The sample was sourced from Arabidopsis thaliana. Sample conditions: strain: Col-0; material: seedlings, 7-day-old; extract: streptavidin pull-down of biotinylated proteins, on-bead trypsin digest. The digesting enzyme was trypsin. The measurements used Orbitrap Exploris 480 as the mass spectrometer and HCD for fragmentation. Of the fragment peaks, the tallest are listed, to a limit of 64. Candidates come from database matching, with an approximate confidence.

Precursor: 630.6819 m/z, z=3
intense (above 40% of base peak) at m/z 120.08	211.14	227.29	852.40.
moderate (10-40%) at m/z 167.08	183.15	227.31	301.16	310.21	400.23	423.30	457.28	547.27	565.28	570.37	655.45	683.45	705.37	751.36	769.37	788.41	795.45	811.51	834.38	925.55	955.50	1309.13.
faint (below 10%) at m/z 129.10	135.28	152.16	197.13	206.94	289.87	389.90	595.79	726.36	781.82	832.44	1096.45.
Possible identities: unassigned
Neutral mass: 1889.024 Da